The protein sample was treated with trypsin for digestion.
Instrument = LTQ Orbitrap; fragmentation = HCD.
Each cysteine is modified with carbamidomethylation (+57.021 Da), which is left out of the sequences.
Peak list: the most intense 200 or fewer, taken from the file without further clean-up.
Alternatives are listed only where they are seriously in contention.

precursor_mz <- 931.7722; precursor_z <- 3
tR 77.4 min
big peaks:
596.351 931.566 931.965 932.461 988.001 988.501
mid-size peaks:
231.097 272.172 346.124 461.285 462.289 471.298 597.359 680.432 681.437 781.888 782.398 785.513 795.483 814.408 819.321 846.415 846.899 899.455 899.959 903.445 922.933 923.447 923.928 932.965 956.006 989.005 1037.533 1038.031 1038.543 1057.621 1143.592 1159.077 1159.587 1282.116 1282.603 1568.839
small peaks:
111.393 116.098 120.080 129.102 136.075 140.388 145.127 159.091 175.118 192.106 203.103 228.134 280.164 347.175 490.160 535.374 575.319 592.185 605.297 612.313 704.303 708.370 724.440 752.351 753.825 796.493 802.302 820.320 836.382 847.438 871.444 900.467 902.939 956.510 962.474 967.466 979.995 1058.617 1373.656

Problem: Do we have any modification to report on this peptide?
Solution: Yes. To report: oxidation on M12.

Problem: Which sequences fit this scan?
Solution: TEDMDQVLGLEM(+15.99)GADDYVAKPVQPR - firm

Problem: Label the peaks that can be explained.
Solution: 988.501 -> y18²⁺ 13C | 596.351 -> y5 | 988.001 -> y18²⁺ | 989.005 -> y18²⁺ 13C2 | 1037.533 -> y19²⁺ | 346.124 -> b3 | 1038.031 -> y19²⁺ 13C | 956.006 -> y18-CH4SO²⁺ | 597.359 -> y5 13C | 781.888 -> y14²⁺ | 1159.077 -> y21²⁺ | 231.097 -> b2 | 1159.587 -> y21²⁺ 13C | 819.321 -> b7 | 814.408 -> y15-CH4SO²⁺ | 903.445 -> y16²⁺ 13C | 795.483 -> y7 | 1282.116 -> y23²⁺ | 846.415 -> y15²⁺ | 1057.621 -> y9 | 272.172 -> y2 | 922.933 -> y17-NH3²⁺ | 1058.617 -> y9 13C | 956.510 -> y18-CH4SO²⁺ 13C | 724.440 -> y6 | 203.103 -> a2 | 592.185 -> b5 | 902.939 -> y16²⁺ | 796.493 -> y7 13C | 490.160 -> DMDQ internal | 136.075 -> imm(Y) | 802.302 -> b7-NH3 | 175.118 -> y1 | 820.320 -> b7 13C | 708.370 -> y13²⁺ | 228.134 -> QV internal | 192.106 -> y3-NH3²⁺